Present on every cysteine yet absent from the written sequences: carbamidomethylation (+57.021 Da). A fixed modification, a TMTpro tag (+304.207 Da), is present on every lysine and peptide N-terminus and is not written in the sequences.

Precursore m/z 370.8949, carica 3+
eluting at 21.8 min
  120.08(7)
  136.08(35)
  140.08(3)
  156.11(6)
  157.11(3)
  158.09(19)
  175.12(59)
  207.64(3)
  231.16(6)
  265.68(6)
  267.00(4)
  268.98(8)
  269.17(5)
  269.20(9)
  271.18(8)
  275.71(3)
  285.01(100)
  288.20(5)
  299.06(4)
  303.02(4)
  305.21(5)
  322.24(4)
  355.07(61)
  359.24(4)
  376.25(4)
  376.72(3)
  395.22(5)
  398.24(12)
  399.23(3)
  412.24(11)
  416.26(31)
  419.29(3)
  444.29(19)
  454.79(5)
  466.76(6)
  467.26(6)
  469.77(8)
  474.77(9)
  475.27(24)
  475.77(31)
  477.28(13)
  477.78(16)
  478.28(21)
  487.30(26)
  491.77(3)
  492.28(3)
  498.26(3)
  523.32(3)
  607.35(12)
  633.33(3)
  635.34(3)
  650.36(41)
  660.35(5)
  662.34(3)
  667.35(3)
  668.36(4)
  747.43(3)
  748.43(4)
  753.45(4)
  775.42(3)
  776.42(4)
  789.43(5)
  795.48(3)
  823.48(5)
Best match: RYAGALR
Probability: 99%
Mods: only the fixed ones
Elemental formula: C43[13C]7H84N14[15N]2O12
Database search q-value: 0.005
Organism: Mus musculus
Observed mass: 1109.663 Da
Peaks accounted for: 175.12 = y1, 650.36 = y6, 136.08 = imm. Y, 416.26 = y4, 487.30 = y5, 158.09 = y1-NH3, 607.35 = b2-NH3, 412.24 = b5++, 271.18 = y2-NH3, 231.16 = b1++, 288.20 = y2, 823.48 = b5, 305.21 = whole tag, 359.24 = y3, 157.11 = y1-H2O, 376.72 = b4++, 399.23 = y4-NH3, 633.33 = y6-NH3, 795.48 = a5

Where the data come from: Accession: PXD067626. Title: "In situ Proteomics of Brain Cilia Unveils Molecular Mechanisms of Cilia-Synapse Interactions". Organism(s): Mus musculus. Proximity biotinylation with an Arl13b-TurboID knock-in mouse was used to map the proteome of primary cilia in brain and compare it with kidney cilia. Streptavidin-enriched biotinylated proteins from TurboID and control tissues were quantified by multiplexed TMTpro proteomics after high-pH fractionation. Experimental condition: extract: streptavidin-enriched biotinylated proteins; fraction: fraction 11. Digestion protease: trypsin. Fragmented using HCD.